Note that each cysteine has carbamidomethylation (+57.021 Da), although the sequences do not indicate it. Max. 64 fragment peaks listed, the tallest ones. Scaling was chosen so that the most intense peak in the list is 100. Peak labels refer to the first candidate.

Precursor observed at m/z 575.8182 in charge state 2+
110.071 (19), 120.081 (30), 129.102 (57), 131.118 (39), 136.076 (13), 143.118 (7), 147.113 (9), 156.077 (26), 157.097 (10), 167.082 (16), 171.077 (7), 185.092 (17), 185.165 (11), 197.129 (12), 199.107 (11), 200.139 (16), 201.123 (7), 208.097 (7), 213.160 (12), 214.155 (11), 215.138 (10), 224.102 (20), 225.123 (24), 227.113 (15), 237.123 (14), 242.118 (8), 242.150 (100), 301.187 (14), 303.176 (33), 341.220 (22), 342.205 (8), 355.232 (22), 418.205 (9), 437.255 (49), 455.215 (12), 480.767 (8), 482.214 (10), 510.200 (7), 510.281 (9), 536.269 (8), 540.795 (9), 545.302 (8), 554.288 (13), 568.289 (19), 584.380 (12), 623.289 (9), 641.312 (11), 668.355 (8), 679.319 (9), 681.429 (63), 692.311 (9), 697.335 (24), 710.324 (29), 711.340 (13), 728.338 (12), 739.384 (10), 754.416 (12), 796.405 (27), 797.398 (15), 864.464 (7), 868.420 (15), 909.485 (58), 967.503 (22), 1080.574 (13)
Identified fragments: y1 (156.077) | y2 (227.113) | y4 (437.255) | y5 (568.289) | y6 (697.335) | y7 (796.405) | y8 (909.485) | b2 (242.150) | b3 (355.232) | y6-H2O (679.319) | b2-NH3 (225.123) | a2 (214.155) | internal-QLV (341.220) | internal-LVE (342.205) | imm(H) (110.071)
Candidate peptides:
1. LQLVEMPLAH (99%)
PTMs: none
Chemical formula: C52H87N13O14S
Monoisotopic mass: 1149.6216 Da
Precursor error: +0.2 ppm
Matched intensity: 37%
Protein's organism: Rattus norvegicus
Observed mass: 1149.622 Da
Residues the ladder does not order: L1-Q2, P7-L8

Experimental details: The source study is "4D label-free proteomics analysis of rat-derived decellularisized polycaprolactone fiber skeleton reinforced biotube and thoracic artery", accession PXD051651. Source species: Rattus norvegicus. Sample details: material: decellularized polycaprolactone fiber reinforced biotube. Proteins were subjected to digestion with trypsin. Tandem mass spectra were obtained on Orbitrap Fusion by means of HCD fragmentation.